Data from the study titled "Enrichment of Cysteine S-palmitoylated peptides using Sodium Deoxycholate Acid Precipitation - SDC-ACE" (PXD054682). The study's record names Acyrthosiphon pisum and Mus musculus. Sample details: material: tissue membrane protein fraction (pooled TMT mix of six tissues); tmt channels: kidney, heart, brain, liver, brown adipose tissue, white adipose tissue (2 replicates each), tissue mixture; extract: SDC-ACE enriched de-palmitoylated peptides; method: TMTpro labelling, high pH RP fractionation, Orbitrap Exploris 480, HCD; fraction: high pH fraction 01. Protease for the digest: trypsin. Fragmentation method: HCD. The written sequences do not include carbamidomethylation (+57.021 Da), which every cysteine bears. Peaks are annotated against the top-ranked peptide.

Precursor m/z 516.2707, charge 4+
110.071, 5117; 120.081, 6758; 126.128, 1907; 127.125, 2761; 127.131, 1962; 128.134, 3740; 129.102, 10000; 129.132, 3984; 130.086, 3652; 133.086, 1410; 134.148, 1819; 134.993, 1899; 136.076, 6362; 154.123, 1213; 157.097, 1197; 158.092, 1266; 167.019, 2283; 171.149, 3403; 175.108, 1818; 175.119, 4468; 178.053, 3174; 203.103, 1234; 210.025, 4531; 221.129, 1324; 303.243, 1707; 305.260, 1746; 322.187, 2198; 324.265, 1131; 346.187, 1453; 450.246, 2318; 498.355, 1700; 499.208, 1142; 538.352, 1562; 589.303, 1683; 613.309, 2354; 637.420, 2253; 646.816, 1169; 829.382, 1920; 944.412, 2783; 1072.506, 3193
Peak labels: 175.119: y(1) +R | 322.187: y(2) +F | 450.246: y(3) +Q | 613.309: y(4) +Y | 829.382: y(6) +SE | 944.412: y(7) +D | 1072.506: y(8) +K | 203.103: b(2) +TT | 158.092: y(1)-NH3 | 175.108: a(2) | 120.081: Imm-F | 136.076: Imm-Y
ID: TTFKVSNLVKDSEYQFR (near certain)
Modifications: none
Mass error: +0.3 ppm
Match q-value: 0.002
Source protein: Titin (Ttn, A2ASS6)
Observed mass: 2061.054 Da
Order taken from the database: F3-V9, S12-E13